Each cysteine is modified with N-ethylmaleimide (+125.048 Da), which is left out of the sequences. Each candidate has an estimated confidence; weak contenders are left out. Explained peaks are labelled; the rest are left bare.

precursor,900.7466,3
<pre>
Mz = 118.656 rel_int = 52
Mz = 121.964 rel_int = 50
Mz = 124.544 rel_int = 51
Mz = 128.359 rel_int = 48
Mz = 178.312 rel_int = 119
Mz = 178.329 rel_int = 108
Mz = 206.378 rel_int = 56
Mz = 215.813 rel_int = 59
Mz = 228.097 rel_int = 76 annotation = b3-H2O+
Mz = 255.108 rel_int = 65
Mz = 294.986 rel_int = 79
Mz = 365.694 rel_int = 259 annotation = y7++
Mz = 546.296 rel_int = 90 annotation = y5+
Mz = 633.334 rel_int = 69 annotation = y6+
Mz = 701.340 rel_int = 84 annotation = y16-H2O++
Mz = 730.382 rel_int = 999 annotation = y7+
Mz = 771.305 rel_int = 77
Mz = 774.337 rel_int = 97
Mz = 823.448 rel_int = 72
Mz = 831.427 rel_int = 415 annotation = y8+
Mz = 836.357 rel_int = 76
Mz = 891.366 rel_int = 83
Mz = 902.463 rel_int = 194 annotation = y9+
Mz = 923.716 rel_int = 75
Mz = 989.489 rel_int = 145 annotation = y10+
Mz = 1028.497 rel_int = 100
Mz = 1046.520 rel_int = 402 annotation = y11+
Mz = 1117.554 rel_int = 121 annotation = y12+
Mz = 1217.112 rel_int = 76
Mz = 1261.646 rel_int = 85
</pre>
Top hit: ASSSTGTGTGTGTGTGGTGSAGSATPSGVQSR
Reliability: 0.90
Alternative assignments: -
Modifications: none; Molecular formula: C103H174N36O49; Precursor error: -1.9 ppm; Intensity explained: 67%; Bond coverage: 8 of 31; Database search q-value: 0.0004; Precursor neutral mass: 2699.218 Da

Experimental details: Species in the dataset: Yarrowia lipolytica and Rhodotorula toruloides. Sample details: strain: IFO0880; material: cells; method: label-free data-dependent acquisition, Orbitrap Fusion Lumos. The digest was prepared with trypsin. Fragmentation | HCD.